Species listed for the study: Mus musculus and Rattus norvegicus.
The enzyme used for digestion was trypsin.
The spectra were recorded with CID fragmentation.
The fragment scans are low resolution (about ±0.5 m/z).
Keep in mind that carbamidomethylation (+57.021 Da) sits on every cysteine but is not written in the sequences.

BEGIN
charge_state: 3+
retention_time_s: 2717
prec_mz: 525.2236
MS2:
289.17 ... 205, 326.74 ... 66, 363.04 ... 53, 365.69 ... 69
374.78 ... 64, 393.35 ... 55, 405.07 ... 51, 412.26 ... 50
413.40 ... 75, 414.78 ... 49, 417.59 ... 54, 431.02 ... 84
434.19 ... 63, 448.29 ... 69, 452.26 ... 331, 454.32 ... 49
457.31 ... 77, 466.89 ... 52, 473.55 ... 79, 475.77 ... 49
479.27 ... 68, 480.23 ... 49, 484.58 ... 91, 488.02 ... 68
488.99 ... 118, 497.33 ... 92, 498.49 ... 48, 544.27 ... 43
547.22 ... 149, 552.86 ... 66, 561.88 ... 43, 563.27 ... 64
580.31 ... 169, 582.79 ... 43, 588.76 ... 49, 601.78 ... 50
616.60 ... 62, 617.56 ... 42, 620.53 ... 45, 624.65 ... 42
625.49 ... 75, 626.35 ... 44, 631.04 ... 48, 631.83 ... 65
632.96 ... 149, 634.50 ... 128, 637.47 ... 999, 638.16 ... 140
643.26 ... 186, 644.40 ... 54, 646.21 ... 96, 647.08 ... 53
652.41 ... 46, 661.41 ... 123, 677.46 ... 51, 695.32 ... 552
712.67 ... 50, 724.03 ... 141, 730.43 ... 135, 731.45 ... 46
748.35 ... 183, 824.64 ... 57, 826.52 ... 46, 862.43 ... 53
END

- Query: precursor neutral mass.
  The m/z less the proton mass (1.00728), all multiplied by 3, is 1572.649 Da.

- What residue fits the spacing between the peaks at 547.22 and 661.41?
  It works out to 114.19, which fits asparagine (N) (residue mass 114.04).

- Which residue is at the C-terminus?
  It is arginine (R).

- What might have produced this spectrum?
  MCAALNSMDQYGGR [very high, 99%]

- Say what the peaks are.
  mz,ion
289.17,y3
452.26,y4
580.31,y5
695.32,y6
457.31,y8++
363.04,b3
547.22,b5
661.41,b6
748.35,b7
563.27,y5-NH3
632.96,y12-H2O++
488.99,b9-H2O++
634.50,b11-H2O++
643.26,b6-H2O or b11++